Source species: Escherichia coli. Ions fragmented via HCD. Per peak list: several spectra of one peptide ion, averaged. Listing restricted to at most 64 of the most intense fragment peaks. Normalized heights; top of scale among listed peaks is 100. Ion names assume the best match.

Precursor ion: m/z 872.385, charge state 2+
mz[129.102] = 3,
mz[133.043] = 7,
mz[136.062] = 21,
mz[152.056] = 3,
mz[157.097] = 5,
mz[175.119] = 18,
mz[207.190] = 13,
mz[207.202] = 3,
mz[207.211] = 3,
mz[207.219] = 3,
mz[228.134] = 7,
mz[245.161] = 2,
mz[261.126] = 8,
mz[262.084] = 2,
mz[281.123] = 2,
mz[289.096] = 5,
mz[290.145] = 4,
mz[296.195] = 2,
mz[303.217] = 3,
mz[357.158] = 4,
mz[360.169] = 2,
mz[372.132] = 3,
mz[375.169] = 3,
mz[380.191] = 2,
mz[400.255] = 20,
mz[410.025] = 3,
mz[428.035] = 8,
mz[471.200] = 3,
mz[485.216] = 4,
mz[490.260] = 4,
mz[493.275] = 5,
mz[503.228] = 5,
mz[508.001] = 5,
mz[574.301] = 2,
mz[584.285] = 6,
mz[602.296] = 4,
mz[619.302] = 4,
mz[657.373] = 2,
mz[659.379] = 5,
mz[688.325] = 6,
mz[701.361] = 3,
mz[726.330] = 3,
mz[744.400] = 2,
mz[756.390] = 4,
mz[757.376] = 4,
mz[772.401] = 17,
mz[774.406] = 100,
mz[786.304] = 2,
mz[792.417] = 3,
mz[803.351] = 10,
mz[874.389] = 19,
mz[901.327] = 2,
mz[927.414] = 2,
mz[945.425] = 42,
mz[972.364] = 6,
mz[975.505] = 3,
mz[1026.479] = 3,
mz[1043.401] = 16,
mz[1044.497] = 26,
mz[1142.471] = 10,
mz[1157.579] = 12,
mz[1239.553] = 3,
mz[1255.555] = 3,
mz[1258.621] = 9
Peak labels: y9-H3PO4 at 945.425; y10-H3PO4 at 1044.497; y8-H3PO4 at 874.389; y1 at 175.119; b8 at 772.401; y9 at 1043.401; y11-H3PO4 at 1157.579; y10 at 1142.471; y7-H3PO4 at 803.351; y12-H3PO4 at 1258.621; b3 at 228.134; Imm-C(cam) at 133.043; y8 at 972.364; y6-H3PO4 at 688.325; b6-H2O at 584.285; b2 at 157.097; int. GAC(+57.02) at 289.096; b6 at 602.296; y2 at 290.145; y5 at 619.302; int. C(+57.02)TL-H2O at 357.158; y4 at 490.260; y11 at 1255.555; b5-H2O at 471.200; b7 at 701.361; int. C(+57.02)TL at 375.169; a2 at 129.102; int. C(+57.02)T at 262.084; y6 at 786.304; y7 at 901.327; a6 at 574.301; a8 at 744.400
Candidates:
* VGAC(+57.02)TLVAADS(+79.97)ETVDR	0.98
Elemental formula: C67H115N20O30PS; Calculated monoisotopic mass: 1742.7546 Da; Intensity explained: 52%; Bond coverage: 12 of 15; Taxon: Escherichia coli; Order taken from the database: V1-G2, C4-T5, T13-V14